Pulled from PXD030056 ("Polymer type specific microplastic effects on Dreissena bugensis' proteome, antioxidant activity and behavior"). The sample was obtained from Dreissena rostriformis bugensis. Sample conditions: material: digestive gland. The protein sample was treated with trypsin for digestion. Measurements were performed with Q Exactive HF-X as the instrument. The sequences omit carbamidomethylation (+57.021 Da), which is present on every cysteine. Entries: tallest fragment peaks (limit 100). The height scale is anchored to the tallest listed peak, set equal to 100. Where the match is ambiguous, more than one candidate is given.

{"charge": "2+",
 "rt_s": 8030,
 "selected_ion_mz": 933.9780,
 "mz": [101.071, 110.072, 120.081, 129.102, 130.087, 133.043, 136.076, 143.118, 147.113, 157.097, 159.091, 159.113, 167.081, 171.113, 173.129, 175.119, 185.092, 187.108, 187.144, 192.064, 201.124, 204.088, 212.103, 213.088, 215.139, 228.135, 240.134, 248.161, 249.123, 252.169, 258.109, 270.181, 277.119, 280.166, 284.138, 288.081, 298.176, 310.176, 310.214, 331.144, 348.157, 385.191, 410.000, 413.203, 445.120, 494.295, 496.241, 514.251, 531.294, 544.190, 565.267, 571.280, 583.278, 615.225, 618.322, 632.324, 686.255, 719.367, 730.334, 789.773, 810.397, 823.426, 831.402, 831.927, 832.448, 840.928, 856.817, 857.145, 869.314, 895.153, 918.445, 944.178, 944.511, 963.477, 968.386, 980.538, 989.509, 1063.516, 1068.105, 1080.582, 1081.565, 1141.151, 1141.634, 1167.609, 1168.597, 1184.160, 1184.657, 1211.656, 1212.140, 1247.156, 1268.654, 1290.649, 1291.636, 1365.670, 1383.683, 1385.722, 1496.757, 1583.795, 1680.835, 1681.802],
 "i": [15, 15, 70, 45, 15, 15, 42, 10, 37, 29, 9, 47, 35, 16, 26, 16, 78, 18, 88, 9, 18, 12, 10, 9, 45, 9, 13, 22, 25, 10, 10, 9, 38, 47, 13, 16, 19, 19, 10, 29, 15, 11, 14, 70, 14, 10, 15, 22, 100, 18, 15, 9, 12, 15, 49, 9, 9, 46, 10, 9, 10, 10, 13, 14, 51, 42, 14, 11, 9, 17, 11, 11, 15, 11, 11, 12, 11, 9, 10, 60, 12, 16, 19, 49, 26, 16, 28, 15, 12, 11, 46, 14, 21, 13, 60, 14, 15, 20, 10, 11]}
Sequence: SVPSIDTSFTLTSPWTK 0.99
PTMs: none
Elemental formula: C85H131N19O28
Mass error: +0.2 ppm
Share of listed intensity explained: 44%
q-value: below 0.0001
Observed mass: 1865.941 Da
Fragment annotation: y4 = 531.294 | imm(F) = 120.081 | int(PSID) = 413.203 | y12 = 1383.683 | y9 = 1080.582 | y7 = 832.448 | y10 = 1167.609 | y5 = 618.322 | int(PSI-18) = 280.166 | a2 = 159.113 | y6 = 719.367 | y11 = 1268.654 | y1-18 = 129.102 | y15^2 = 840.928 | y1 = 147.113 | int(PSIDT) = 514.251 | y2 = 248.161 | y14 = 1583.795 | int(PSI) = 298.176 | b2 = 187.108 | y13 = 1496.757 | y1-17 = 130.087 | y15-18^2 = 831.927 | y12-18 = 1365.670 | int(PWT) = 385.191 | y15 = 1680.835 | imm(W) = 159.091